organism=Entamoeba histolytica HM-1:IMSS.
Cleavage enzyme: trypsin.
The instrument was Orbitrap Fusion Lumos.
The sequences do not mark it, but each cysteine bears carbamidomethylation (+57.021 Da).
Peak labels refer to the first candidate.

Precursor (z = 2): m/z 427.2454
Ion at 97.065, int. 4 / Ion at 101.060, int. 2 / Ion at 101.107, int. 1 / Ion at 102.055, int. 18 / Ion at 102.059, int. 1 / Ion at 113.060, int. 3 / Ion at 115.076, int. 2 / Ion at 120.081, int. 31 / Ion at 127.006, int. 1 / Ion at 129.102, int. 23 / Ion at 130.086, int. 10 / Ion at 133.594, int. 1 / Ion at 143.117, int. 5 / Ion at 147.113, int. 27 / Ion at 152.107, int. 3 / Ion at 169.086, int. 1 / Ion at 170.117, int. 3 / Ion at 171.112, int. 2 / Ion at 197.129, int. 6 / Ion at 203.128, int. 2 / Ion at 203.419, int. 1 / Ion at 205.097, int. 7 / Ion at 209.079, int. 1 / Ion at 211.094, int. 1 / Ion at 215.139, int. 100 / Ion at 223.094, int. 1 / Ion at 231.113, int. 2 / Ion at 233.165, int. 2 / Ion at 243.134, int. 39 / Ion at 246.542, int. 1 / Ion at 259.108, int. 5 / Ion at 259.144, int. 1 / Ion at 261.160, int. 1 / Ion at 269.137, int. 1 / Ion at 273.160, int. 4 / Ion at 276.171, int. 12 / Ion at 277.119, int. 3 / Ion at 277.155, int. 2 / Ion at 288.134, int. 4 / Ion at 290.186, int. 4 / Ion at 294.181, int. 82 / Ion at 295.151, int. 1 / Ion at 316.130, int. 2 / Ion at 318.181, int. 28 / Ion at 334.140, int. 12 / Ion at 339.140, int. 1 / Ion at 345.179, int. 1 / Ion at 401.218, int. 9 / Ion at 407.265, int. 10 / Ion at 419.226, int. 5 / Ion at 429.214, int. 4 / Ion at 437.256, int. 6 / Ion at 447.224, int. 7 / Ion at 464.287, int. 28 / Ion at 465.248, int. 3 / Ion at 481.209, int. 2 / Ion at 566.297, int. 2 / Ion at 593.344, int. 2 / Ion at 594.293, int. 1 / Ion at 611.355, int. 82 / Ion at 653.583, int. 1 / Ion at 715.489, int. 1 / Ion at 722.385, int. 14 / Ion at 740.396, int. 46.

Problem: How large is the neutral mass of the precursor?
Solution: Subtract 1.00728 from the m/z and multiply the result by 2: 852.476 Da.

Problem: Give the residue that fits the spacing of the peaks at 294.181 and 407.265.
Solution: Observed 113.084, residue mass 113.084, matched to leucine or isoleucine (L/I).

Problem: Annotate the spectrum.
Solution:
147.113: y1 +K
294.181: y2 +F
407.265: y3 +I
464.287: y4 +G
611.355: y5 +F
740.396: y6 +E
243.134: b2 +LE
447.224: b4 +FG
129.102: y1-H2O
130.086: y1-NH3
276.171: y2-H2O
277.155: y2-NH3
722.385: y6-H2O
429.214: b4-H2O
215.139: a2
419.226: a4
143.117: internal-GI-CO
171.112: internal-GI
205.097: internal-FG
233.165: internal-IF-CO
259.108: internal-EF-H2O
261.160: internal-IF
277.119: internal-EF
316.130: internal-EFG-H2O
318.181: internal-FGI
334.140: internal-EFG
465.248: internal-FGIF
101.107: imm. K
102.055: imm. E
120.081: imm. F

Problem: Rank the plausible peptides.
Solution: LEFGIFK
ID confidence: 99%
Other contenders: -

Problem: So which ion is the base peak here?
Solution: The peak at m/z 215.139 is a2: the first 2 residues (LE), charge 1+, minus CO.

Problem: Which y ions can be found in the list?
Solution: y1, y2, y3, y4, y5 and y6.